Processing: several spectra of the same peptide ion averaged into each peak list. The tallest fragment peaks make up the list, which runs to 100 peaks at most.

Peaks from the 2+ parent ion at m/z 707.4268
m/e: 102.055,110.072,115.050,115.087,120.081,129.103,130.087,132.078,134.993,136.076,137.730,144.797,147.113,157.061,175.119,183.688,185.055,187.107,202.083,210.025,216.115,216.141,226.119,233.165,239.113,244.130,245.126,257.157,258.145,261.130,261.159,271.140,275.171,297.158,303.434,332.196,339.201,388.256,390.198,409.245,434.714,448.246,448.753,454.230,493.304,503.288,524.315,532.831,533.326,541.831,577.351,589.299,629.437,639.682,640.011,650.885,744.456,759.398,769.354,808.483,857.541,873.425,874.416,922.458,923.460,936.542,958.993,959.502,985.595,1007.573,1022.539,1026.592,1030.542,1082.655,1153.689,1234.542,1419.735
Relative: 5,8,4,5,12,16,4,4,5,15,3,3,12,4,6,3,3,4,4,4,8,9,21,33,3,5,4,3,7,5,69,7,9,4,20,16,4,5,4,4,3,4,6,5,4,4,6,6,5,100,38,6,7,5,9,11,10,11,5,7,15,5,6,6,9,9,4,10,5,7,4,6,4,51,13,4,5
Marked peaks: 147.113 (y1 +K); 275.171 (y2 +Q); 388.256 (y3 +L); 629.437 (y5 +KL); 744.456 (y6 +D); 857.541 (y7 +L); 985.595 (y8 +Q); 493.304 (y8++); 1082.655 (y9 +P); 541.831 (y9++); 1153.689 (y10 +A); 577.351 (y10++); 650.885 (y11++ +F); 261.159 (b2 +IF); 332.196 (b3 +A); 1026.592 (b9); 129.103 (y1-H2O); 130.087 (y1-NH3); 257.157 (y2-H2O); 258.145 (y2-NH3); 532.831 (y9-H2O++); 448.753 (b8-NH3++); 233.165 (a2); 226.119 (internal-PQ); 244.130 (internal-DK); 297.158 (internal-APQ); 339.201 (internal-PQL); 454.230 (internal-PQLD); 120.081 (Imm-F); 533.326 (y9-H2O++ M+1)
Match: IFAPQLDKLLQK
Assignment confidence: high, 99%
Chemical formula: C67H112N16O17; Calculated monoisotopic mass: 1412.8391 Da; Stretches of unproven order: K8-L9

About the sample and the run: The sample comes from Escherichia coli. Method used for fragmentation: HCD.